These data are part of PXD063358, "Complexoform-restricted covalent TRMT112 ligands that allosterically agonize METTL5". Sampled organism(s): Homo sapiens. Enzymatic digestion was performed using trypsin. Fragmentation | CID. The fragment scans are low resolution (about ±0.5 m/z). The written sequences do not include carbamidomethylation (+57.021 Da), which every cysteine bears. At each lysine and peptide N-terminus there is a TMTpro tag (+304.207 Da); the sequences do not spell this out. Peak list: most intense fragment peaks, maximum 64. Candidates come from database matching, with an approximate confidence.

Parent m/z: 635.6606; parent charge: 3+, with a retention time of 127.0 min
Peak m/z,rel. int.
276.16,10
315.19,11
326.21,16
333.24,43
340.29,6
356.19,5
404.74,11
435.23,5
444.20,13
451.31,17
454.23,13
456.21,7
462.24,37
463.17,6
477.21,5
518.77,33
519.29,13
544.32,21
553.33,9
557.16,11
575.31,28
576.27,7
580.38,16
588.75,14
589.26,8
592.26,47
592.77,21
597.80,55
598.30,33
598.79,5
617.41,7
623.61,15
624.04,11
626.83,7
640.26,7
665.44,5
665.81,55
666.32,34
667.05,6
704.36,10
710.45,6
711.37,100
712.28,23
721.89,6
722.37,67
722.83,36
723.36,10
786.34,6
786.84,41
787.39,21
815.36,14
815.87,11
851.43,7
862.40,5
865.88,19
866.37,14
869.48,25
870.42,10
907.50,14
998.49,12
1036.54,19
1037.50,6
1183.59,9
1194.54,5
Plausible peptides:
1. N(deam)GYAPVEFFLEGTR (confidence 0.95)
Modifications: deamidation on N1
Monoisotopic mass: 1903.9641 Da
Error: -2.1 ppm
Bond coverage: 12 of 13
Protein: Dihydroxyacetone phosphate acyltransferase (GNPAT, O15228)
Residues: 233-246
Precursor neutral mass: 1903.960 Da
Peak identities: 276.16 y2, 315.19 y3-18, 333.24 y3, 356.19 b4(2+), 404.74 b5(2+), 435.23 y7(2+), 444.20 y4-18, 454.23 b6(2+), 462.24 y4, 463.17 y4 13C, 477.21 b2, 518.77 b7(2+), 575.31 y5, 576.27 y5 13C, 592.26 b8(2+), 597.80 y10(2+), 640.26 b3, 665.81 b9(2+), 704.36 y6-18, 711.37 b4, 712.28 b4 13C, 722.37 y6, 722.83 b10(2+), 786.84 b11(2+), 815.36 b12(2+), 851.43 y7-18, 865.88 b13(2+), 869.48 y7, 870.42 y7 13C, 907.50 b6, 998.49 y8, 1036.54 b7, 1037.50 b7 13C, 1183.59 b8, 1194.54 y10